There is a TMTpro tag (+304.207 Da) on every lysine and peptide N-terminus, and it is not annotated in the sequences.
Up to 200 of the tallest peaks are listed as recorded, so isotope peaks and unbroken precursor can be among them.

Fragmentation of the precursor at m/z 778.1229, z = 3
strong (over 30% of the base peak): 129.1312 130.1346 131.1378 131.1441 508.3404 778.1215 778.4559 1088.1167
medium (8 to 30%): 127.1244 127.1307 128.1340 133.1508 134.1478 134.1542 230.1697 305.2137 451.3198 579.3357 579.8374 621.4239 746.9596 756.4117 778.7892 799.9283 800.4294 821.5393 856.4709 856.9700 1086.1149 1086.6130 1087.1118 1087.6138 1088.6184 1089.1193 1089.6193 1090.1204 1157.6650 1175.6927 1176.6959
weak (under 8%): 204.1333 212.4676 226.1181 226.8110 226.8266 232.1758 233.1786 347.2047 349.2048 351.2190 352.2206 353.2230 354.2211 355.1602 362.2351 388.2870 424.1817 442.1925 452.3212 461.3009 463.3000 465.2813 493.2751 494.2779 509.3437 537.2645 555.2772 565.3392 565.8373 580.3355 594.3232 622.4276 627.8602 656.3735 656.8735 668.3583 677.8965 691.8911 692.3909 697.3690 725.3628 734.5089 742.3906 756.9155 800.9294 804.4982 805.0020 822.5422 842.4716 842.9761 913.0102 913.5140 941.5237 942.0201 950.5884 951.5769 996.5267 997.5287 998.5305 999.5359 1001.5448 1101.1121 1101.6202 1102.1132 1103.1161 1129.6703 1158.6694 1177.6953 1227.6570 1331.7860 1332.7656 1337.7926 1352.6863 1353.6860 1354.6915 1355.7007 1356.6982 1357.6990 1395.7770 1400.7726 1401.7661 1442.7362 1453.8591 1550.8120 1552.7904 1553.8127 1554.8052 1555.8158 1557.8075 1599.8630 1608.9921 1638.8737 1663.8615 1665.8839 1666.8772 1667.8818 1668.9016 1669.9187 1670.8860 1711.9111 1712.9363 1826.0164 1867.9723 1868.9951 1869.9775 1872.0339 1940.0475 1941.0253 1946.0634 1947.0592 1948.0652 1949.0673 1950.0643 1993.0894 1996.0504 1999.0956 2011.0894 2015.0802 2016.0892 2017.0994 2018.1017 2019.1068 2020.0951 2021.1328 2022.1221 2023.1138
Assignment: GMTMKPGAESIIGK
Chance of being right: 0.99
Matched intensity: 67% | Backbone bonds with an ion: 13 of 13 | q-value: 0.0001 | Organism: Bdellovibrio bacteriovorus | Precursor neutral mass: 2331.347 Da
Annotation: 127.1244 tag reporter, 127.1307 tag reporter, 128.1340 tag reporter, 129.1312 tag reporter, 130.1346 tag reporter, 131.1378 tag reporter, 131.1441 tag reporter, 133.1508 tag reporter, 134.1478 tag reporter, 134.1542 tag reporter, 226.1181 PGA internal, 305.2137 tag ion, 355.1602 PGAE internal, 362.2351 b1+, 442.1925 PGAES internal, 451.3198 y1+, 452.3212 y1+ 13C, 465.2813 a2+, 493.2751 b2+, 494.2779 b2+ 13C, 508.3404 y2+, 509.3437 y2+ 13C, 555.2772 PGAESI internal, 579.3357 b5++, 579.8374 b5++ 13C, 580.3355 b5++ 13C2, 594.3232 b3+, 621.4239 y3+, 622.4276 y3+ 13C, 627.8602 b6++, 656.3735 b7++, 656.8735 b7++ 13C, 691.8911 b8++, 692.3909 b8++ 13C, 697.3690 a4+, 725.3628 b4+, 734.5089 y4+, 756.4117 b9++, 756.9155 b9++ 13C, 778.1215 prec+++, 778.4559 prec+++ 13C, 778.7892 prec+++ 13C2, 799.9283 b10++, 800.4294 b10++ 13C, 800.9294 b10++ 13C2, 804.4982 y10++, 805.0020 y10++ 13C, 821.5393 y5+, 822.5422 y5+ 13C, 856.4709 b11++, 856.9700 b11++ 13C, 913.0102 b12++, 913.5140 b12++ 13C, 941.5237 b13++, 942.0201 b13++ 13C, 950.5884 y6+, 1129.6703 a5+, 1157.6650 b5+, 1158.6694 b5+ 13C, 1175.6927 y9+, 1176.6959 y9+ 13C, 1177.6953 y9+ 13C2

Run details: Sample origin: Bdellovibrio bacteriovorus HD100. The protease used was trypsin. Instrument = Orbitrap Fusion Lumos.